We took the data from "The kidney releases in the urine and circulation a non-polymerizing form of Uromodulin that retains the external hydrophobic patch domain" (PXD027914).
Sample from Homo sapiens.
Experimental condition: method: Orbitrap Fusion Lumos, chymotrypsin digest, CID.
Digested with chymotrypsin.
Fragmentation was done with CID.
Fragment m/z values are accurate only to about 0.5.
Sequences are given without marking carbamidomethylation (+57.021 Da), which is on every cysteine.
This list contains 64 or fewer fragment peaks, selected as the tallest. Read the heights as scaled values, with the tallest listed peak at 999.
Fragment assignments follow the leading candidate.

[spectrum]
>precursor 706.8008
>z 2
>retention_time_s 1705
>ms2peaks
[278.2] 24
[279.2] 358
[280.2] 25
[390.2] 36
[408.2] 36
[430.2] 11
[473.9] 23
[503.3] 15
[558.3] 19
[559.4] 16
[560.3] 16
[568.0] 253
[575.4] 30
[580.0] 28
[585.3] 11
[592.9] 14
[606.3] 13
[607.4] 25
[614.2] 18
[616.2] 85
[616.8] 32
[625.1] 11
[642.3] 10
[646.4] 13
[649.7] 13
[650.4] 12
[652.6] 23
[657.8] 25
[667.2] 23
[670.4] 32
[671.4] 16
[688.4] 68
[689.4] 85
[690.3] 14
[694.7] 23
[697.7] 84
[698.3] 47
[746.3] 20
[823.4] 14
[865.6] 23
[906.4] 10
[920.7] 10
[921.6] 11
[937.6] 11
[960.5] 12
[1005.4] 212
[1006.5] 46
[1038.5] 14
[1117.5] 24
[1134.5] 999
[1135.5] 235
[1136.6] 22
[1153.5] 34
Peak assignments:
mz,ion
279.2,y(2)
408.2,y(3)
667.2,y(5)
1153.5,y(9)
746.3,b(6)
906.4,b(7)
1005.4,b(8)
1134.5,b(9)
568.0,b(9)++
616.2,b(10)++
390.2,y(3)-H2O
1117.5,b(9)-NH3
697.7,precursor-H2O++
1006.5,b(8) 13C
ID: CVDTNRCVEPY
Confidence: confident, 99%
Modifications: only the fixed ones; Formula: C57H89N17O21S2; Error: +0.7 ppm; Explained intensity: 68%; Backbone bonds with an ion: 6 of 10; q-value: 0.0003; Neutral mass: 1411.587 Da; Cleavage: one end was not made by the enzyme; Order not shown by the fragments: C1-V2, D3-R6